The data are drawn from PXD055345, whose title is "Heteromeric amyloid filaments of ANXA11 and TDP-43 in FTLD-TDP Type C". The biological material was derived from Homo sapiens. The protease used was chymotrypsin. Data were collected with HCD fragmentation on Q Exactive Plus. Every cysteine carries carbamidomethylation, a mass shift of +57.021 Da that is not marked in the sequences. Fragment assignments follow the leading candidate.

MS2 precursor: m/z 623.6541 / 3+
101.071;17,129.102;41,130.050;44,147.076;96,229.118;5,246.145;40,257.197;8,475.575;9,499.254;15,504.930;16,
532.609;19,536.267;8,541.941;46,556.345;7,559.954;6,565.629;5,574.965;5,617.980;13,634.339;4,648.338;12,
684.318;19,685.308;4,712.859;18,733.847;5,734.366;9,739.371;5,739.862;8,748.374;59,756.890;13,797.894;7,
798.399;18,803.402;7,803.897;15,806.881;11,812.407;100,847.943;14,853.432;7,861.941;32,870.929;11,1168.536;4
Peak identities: 101.07 = imm. Q; 129.10 = b2(2+); 130.05 = y1-NH3; 147.08 = y1; 229.12 = y2-NH3; 246.15 = y2; 257.20 = b2; 556.35 = b5; 617.98 = prec-NH3(3+); 648.34 = b11(2+); 712.86 = b12(2+); 739.37 = b13-H2O(2+); 739.86 = b13-NH3(2+); 748.37 = b13(2+); 803.40 = b14-H2O(2+); 803.90 = b14-NH3(2+); 806.88 = y14(2+); 812.41 = b14(2+); 853.43 = b15-NH3(2+); 861.94 = b15(2+); 870.93 = y15(2+)
Likeliest peptide: KKALDEETRSHEAQVQ
Assignment confidence: secure
Modified residues: none
Chemical formula: C77H129N25O29
Theoretical neutral mass: 1867.9388 Da
Precursor error: +0.9 ppm
Share of listed intensity explained: 71%
Bond coverage: 8 of 15
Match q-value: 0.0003
Protein match: Myosin-11 (MYH11, P35749)
Residues: 1180-1195
Protein's organism: Homo sapiens
Neutral mass: 1867.940 Da